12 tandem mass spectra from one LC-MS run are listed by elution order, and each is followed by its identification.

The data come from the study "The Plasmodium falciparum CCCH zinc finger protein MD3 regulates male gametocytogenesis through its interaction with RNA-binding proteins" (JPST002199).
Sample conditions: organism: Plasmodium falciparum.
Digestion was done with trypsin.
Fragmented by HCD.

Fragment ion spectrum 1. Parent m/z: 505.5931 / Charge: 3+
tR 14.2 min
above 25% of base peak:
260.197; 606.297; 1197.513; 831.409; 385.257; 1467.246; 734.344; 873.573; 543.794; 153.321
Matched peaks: 260.197 -> y2 | 606.297 -> y5 | 831.409 -> y7 | 385.257 -> b4 | 734.344 -> y6
Candidates, best first:
1. GKKAPSDPQC[+57.0215]ADIK: highly likely, 90%
Intensity explained: 58%

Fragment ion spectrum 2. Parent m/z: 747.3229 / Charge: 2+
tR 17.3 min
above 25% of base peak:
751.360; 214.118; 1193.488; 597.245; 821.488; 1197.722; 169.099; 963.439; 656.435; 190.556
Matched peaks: 751.360 -> y6 | 214.118 -> b2 | 1193.488 -> y10 | 597.245 -> y10++
Candidates, best first:
1. VNSPDDDPNTYEK: highly likely, 90%
Intensity explained: 58%

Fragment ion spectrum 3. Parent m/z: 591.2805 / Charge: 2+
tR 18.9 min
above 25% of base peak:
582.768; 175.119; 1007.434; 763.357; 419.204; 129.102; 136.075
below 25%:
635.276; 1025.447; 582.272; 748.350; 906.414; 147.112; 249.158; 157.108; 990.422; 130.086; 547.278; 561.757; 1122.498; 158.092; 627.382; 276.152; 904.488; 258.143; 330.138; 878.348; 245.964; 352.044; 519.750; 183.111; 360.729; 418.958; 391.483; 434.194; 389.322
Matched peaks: 582.768 -> prec-NH3++ | 175.119 -> y1 | 1007.434 -> b9 | 763.357 -> y7 | 419.204 -> b3 | 635.276 -> b5 | 1025.447 -> y9 | 582.272 -> prec-H2O++ | 748.350 -> b6 | 157.108 -> y1-H2O | 990.422 -> b9-NH3 | 547.278 -> y5 | 158.092 -> y1-NH3 | 258.143 -> internal LSG | 330.138 -> y3-NH3 | 434.194 -> y4
Candidates, best first:
1. RFDSELSGDR: almost certain, 99%
Intensity explained: 65%

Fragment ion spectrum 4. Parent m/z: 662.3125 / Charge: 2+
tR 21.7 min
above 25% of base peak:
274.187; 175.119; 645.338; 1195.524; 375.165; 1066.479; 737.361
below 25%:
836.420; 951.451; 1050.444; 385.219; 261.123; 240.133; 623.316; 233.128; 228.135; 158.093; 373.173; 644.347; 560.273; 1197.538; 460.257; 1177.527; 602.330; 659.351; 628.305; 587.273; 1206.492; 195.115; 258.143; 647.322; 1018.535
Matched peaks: 274.187 -> y2 | 175.119 -> y1 | 1195.524 -> y10 | 1066.479 -> y9 | 737.361 -> y6 | 836.420 -> y7 | 951.451 -> y8 | 1050.444 -> b9 | 240.133 -> b2-H2O | 623.316 -> y5 | 158.093 -> y1-NH3 | 373.173 -> b3 | 1177.527 -> y10-H2O | 587.273 -> b5 | 258.143 -> b2
Candidates, best first:
1. KEDDVNFSDVR: almost certain, 99%
Intensity explained: 64%

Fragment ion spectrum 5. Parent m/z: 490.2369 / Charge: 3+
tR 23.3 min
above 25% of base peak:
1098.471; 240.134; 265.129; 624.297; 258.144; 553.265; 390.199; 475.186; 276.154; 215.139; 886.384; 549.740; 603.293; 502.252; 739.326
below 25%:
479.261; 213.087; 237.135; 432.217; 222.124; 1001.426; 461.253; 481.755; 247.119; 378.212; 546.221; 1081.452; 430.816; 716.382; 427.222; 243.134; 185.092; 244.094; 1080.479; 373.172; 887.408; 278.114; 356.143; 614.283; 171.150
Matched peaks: 1098.471 -> y9 | 624.297 -> y5 | 258.144 -> y2-H2O | 553.265 -> y4 | 390.199 -> y3 | 276.154 -> y2 | 215.139 -> a2 | 886.384 -> y7 | 549.740 -> y9++ | 739.326 -> y6 | 213.087 -> internal PD | 1001.426 -> y8 | 546.221 -> internal PDFDA | 1081.452 -> y9-NH3 | 243.134 -> b2 | 185.092 -> internal PD-CO | 244.094 -> internal NE | 373.172 -> y3-NH3 | 278.114 -> internal YN
Candidates, best first:
1. IEKPDFDAYNEK: almost certain, 99%
Intensity explained: 53%

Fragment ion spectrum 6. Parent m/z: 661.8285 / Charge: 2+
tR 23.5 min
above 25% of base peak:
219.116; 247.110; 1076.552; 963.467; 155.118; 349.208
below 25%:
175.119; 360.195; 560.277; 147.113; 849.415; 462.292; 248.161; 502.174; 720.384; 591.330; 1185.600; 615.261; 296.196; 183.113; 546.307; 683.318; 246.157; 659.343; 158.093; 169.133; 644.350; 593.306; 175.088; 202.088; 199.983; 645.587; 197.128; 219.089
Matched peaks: 219.116 -> a2 | 247.110 -> b2 | 1076.552 -> y9 | 963.467 -> y8 | 349.208 -> y3 | 360.195 -> b3 | 147.113 -> y1 | 849.415 -> y7 | 462.292 -> y4 | 248.161 -> y2 | 502.174 -> internal NEEE | 720.384 -> y6 | 591.330 -> y5 | 296.196 -> b3-CH4SO | 183.113 -> b2-CH4SO
Candidates, best first:
1. M[+15.9949]VLNEEEITTK: almost certain, 99%
Intensity explained: 69%

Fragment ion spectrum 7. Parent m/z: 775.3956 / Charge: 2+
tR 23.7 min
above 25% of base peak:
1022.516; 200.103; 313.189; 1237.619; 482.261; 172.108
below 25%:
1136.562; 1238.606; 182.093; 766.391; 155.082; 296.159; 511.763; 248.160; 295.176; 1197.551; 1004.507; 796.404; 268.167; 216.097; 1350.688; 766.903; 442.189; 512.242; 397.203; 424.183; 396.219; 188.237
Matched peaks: 1022.516 -> y9 | 200.103 -> b2 | 313.189 -> b3 | 1237.619 -> y11 | 482.261 -> y4 | 172.108 -> a2 | 1136.562 -> y10 | 182.093 -> b2-H2O | 766.391 -> prec-H2O++ | 296.159 -> b3-NH3 | 511.763 -> y9++ | 248.160 -> y2 | 295.176 -> b3-H2O | 1004.507 -> y9-H2O | 216.097 -> internal TN | 1350.688 -> y12 | 397.203 -> b4-NH3 | 396.219 -> b4-H2O
Candidates, best first:
1. QAITNPENTVYATK: highly likely, 90%
Intensity explained: 80%

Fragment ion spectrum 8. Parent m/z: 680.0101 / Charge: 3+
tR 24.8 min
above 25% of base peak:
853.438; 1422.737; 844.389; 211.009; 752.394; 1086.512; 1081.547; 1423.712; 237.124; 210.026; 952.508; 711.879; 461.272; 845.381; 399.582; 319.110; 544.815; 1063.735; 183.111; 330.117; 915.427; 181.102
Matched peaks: 853.438 -> y7 | 1422.737 -> y12 | 844.389 -> b8 | 752.394 -> y6 | 1086.512 -> b10 | 1081.547 -> y9 | 952.508 -> y8 | 711.879 -> y12++ | 461.272 -> y4
Candidates, best first:
1. SGVDEKPMIEVTYQGEKK: highly likely, 90%
Intensity explained: 53%

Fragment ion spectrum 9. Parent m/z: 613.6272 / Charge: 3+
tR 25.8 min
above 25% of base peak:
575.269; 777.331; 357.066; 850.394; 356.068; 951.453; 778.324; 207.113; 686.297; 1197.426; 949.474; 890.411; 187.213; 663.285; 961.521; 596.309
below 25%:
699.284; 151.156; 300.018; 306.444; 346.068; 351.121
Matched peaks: 575.269 -> y5 | 777.331 -> b6 | 850.394 -> y7 | 686.297 -> y6-NH3 | 890.411 -> b7 | 663.285 -> b5
Candidates, best first:
1. NRYDNNLVFQPSDEK: highly likely, 90%
Intensity explained: 40%

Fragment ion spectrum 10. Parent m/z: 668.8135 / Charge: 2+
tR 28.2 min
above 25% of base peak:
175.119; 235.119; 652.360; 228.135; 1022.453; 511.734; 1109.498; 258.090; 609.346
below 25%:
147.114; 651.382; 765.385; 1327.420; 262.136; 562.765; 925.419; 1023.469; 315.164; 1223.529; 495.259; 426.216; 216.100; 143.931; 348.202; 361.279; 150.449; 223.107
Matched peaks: 228.135 -> b2 | 1022.453 -> y8 | 511.734 -> y8++ | 1109.498 -> y9 | 147.114 -> y1 | 765.385 -> y6 | 262.136 -> y2 | 925.419 -> y7 | 315.164 -> b3 | 1223.529 -> y10
Candidates, best first:
1. INSPC[+57.0215]FDLQDK: almost certain, 99%
Intensity explained: 35%

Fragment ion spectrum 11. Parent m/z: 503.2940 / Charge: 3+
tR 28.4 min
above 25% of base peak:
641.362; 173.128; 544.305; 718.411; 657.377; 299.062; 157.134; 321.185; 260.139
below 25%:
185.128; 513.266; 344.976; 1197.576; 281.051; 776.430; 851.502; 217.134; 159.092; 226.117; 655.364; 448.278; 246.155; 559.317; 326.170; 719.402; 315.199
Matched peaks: 641.362 -> y6 | 544.305 -> y5 | 657.377 -> b6 | 157.134 -> a2 | 321.185 -> y6++ | 185.128 -> b2 | 851.502 -> y8
Candidates, best first:
1. ALMNKVPLPPTAQK: highly likely, 90%
Intensity explained: 44%

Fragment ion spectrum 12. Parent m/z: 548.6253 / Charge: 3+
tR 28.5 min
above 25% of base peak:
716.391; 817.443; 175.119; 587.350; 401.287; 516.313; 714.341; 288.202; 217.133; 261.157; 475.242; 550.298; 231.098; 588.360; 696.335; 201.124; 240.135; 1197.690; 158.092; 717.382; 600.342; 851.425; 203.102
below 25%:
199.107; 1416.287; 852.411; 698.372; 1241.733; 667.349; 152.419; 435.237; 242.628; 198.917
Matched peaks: 716.391 -> y6 | 817.443 -> y7 | 175.119 -> y1 | 587.350 -> y5 | 401.287 -> y3 | 516.313 -> y4 | 714.341 -> b6 | 288.202 -> y2 | 231.098 -> internal TE | 696.335 -> b6-H2O | 240.135 -> b2-H2O | 158.092 -> y1-NH3 | 203.102 -> internal TE-CO
Candidates, best first:
1. EKQNVDITEADIIR: almost certain, 99%
Intensity explained: 57%